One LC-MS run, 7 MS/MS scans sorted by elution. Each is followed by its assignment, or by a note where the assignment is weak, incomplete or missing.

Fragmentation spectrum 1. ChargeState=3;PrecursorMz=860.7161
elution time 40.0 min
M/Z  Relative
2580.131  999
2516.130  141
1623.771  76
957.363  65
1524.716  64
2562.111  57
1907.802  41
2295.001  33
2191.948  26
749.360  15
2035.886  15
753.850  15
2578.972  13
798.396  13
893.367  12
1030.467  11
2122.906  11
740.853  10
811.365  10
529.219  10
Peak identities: 753.850 b15-H2O++ | 893.367 y7-CH4SO | 957.363 y7 | 1524.716 b15 | 1623.771 b16 | 1907.802 y16 | 2035.886 y17 | 2122.906 y18 | 2295.001 y20 | 2580.131 precursor
Best match: DGITASKPEGTGWSHVPM[+15.9949]C[+57.0215]M[+15.9949]QMK
Certainty: very weak, 30%
Also possible: DGITASKPEGTGWSHVPM[+15.9949]C[+57.0215]MQM[+15.9949]K, very weak, 30%; DGITASKPEGTGWSHVPMC[+57.0215]M[+15.9949]QM[+15.9949]K, very weak, 25%
The fragments leave the site open.

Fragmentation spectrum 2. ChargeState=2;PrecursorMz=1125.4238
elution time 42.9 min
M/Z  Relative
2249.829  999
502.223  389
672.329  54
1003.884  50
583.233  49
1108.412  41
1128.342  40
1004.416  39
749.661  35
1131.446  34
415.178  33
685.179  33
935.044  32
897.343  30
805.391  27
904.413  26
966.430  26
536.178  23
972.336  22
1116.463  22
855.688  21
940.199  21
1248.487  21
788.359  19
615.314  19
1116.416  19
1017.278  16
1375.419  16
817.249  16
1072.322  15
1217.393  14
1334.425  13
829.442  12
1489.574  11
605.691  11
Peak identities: 415.178 b4 | 502.223 y4 | 583.233 b6-H2O | 615.314 y5 | 672.329 y6 | 1116.416 precursor-H2O++ | 1131.446 y10 | 1217.393 b11-NH3 | 1489.574 y13 | 2249.829 precursor
Best match: DELGDAC[+57.0215]DQDDDNDGIPDDR
Certainty: strong, 90%
Matched intensity: 72%
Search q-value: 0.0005

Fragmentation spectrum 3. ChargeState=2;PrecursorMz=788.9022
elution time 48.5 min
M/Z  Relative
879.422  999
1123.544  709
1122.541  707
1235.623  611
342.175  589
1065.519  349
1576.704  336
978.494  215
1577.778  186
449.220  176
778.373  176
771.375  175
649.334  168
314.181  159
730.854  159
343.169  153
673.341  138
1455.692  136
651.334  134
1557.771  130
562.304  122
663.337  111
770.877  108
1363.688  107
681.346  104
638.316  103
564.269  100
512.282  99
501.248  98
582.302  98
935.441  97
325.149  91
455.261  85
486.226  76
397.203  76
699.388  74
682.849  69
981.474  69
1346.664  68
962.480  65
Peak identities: 314.181 a3 | 325.149 b3-NH3 | 342.175 b3 | 449.220 y4 | 455.261 b4 | 512.282 b5 | 562.304 y5 | 649.334 y6 | 673.341 y13-H2O++ | 681.346 b7-NH3 | 730.854 y14-NH3++ | 778.373 y7 | 879.422 y8 | 978.494 y9 | 1065.519 y10 | 1122.541 y11 | 1123.544 y11 isotope | 1235.623 y12 | 1346.664 y13-NH3 | 1363.688 y13
Best match: VNQIGSVTESLAAC[+57.0215]K
Certainty: very strong, 99%
Matched intensity: 71%
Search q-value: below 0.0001

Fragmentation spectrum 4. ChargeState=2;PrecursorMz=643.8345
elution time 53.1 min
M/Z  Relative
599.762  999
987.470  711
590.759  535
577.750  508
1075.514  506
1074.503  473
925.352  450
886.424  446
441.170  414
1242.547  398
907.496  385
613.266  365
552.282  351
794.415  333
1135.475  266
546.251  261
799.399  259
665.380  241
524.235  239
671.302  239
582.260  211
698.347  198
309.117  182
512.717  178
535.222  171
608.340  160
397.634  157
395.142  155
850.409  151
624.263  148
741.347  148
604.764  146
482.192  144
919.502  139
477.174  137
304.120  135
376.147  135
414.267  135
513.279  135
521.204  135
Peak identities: 698.347 y5 | 799.399 y6 | 886.424 y7 | 987.470 y8 | 1074.503 y9 | 1075.514 y9 isotope
Best match: VLSTSTFFEQK
Certainty: very strong, 99%
Matched intensity: 23%
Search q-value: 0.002

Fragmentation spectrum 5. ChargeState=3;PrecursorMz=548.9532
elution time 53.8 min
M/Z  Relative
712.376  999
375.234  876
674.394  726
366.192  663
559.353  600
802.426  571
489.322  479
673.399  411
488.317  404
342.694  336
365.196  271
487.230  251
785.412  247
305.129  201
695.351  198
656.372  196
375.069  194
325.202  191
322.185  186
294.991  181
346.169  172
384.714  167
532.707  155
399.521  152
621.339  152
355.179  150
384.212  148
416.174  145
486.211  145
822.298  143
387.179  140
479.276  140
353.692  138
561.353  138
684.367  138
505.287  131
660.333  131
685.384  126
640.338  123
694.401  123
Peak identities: 375.234 y3 | 488.317 y4 | 559.353 y5 | 656.372 y6-NH3 | 673.399 y6 | 695.351 b6-NH3 | 712.376 b6 | 785.412 y7-NH3
Best match: AILHNYMENAITVR
Certainty: strong, 90%
Matched intensity: 36%
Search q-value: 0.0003

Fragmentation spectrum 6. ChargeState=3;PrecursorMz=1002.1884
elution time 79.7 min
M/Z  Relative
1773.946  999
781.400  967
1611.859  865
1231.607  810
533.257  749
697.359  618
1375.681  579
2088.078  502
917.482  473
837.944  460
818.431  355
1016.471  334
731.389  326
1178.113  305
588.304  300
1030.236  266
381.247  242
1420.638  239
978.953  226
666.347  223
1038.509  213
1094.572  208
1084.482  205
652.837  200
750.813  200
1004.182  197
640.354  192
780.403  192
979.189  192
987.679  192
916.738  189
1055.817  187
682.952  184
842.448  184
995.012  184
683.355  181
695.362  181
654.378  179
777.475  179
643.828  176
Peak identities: 381.247 internal PALV | 533.257 y4 | 652.837 b13-H2O++ | 697.359 b14++ | 731.389 y6 | 781.400 b16++ | 818.431 y7 | 837.944 b17++ | 917.482 y8 | 1178.113 b24-H2O++ | 1231.607 y11 | 1375.681 b14-H2O | 1611.859 y15 | 1773.946 b18 | 2088.078 b21
Best match: GVSQAVDHINSTLAPALVGQEVSVVEQEK
Certainty: strong, 90%
Matched intensity: 62%
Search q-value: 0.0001

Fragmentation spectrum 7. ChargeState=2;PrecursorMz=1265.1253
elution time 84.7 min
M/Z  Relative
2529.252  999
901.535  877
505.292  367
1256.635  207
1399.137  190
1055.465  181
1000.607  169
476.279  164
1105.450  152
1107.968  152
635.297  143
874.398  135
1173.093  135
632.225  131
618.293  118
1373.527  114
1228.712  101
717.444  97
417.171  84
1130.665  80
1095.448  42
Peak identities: 505.292 y5 | 635.297 b6 | 717.444 y7 | 874.398 b9-H2O | 901.535 y9 | 1000.607 y10 | 1055.465 b10 | 1256.635 precursor-NH3++ | 2529.252 precursor
Best match: SVTFAEAGEYSC[+57.0215]VGAVPSVLGLTSK
Certainty: strong, 90%
Matched intensity: 68%
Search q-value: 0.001

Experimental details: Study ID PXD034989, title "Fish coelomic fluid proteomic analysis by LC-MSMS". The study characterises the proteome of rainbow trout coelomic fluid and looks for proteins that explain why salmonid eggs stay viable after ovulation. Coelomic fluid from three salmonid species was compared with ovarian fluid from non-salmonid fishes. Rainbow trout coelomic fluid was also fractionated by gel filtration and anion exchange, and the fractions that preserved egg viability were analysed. Protease used: trypsin. Source instrument: timsTOF Pro.